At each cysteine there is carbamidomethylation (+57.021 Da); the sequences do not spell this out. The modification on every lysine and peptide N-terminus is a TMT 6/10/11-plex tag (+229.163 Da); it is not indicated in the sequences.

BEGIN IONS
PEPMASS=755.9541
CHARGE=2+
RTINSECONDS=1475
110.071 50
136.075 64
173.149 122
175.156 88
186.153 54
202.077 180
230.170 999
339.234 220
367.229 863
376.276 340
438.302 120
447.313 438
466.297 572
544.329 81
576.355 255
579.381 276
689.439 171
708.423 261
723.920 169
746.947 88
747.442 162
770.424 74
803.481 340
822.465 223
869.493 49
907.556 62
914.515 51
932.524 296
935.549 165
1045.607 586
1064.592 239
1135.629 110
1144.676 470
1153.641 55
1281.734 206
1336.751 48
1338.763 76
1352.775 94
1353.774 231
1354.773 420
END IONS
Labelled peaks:
376.276	y1 +K
447.313	y2 +A
576.355	y3 +E
689.439	y4 +L
803.481	y5 +N
932.524	y6 +E
1045.607	y7 +L
1144.676	y8 +V
367.229	b1 +H
466.297	b2 +V
579.381	b3 +L
708.423	b4 +E
822.465	b5 +N
935.549	b6 +L
1064.592	b7 +E
1135.629	b8 +A
914.515	y6-H2O
339.234	a1
438.302	a2
907.556	a6
746.947	precursor-H2O^2+
747.442	precursor-NH3^2+
110.071	Imm-H
230.170	intact tag
Best match: HVLENLEAK - very strong
Calculated monoisotopic mass: 1509.8921 Da; Precursor error: +1.0 ppm; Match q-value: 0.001; Measured neutral mass: 1509.894 Da

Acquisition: Taxonomy: Chryseobacterium sp. P567. Sample conditions: strain: WX1; material: cells; time: 24 h; medium: doxycycline degradation medium. Proteins were cut into peptides with trypsin. Instrument and fragmentation method: Orbitrap Exploris 480, HCD.